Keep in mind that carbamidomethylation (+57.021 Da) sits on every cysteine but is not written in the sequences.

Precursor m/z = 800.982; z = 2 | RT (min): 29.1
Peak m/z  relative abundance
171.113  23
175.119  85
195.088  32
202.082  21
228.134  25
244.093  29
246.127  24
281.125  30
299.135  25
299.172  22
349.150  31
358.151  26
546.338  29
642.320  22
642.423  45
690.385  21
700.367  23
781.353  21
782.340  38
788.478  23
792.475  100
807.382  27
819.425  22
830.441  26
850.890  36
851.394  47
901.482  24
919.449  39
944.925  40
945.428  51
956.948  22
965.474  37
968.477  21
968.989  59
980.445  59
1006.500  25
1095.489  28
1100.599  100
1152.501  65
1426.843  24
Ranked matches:
  STELLIRKLPFQR (prob. 90%)
Chemical formula: C73H125N21O19 | Calculated monoisotopic mass: 1599.9461 Da | Explained intensity: 19% | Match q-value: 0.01 | Neutral mass: 1599.949 Da | Residues the ladder does not order: S1-E3, L4-R7, K8-Q12
Peak identities: 175.119 (y1+), 788.478 (y6+), 642.423 (y10++), 1426.843 (b12+), 792.475 (parent-NH3++)

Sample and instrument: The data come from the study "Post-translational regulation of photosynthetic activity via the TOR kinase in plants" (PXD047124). The sample material stems from Nicotiana benthamiana. Protease: trypsin. Precursors were fragmented using HCD; instrument: Q Exactive.